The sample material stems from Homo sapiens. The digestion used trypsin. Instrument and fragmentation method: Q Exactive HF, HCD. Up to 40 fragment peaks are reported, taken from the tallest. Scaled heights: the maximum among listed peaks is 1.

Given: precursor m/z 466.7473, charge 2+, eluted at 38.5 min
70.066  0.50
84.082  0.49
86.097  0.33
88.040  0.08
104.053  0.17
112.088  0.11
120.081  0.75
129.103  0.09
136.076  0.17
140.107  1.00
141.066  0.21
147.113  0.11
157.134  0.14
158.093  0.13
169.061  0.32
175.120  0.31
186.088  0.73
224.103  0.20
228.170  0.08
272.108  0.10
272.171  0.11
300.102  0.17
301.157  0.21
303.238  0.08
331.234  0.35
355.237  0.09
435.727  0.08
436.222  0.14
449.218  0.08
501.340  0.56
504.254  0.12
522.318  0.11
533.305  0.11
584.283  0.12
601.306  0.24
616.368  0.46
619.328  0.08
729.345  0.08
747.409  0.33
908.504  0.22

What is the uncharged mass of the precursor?
931.480 Da. Working: subtract the proton mass 1.00728 from the m/z, then multiply by 2.

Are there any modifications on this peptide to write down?
Yes, list propionylation on K7.

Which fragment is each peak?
{"84.08": "imm(K-NH3)", "86.10": "imm(L/I)", "88.04": "imm(D)", "104.05": "imm(M)", "129.10": "y1-H2O", "147.11": "y1", "158.09": "a2", "169.06": "b2-NH3", "186.09": "b2", "300.10": "b3-NH3", "331.23": "y2", "355.24": "int GLK(prop)", "501.34": "y4", "616.37": "y5", "747.41": "y6"}

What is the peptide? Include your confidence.
ANMDGLK(prop)K
ID confidence: good, 90%

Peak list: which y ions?
y1, y2, y4, y5 and y6.

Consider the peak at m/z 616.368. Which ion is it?
m/z 616.368, ion y5, the last 5 residues (DGLKK), charge 1+.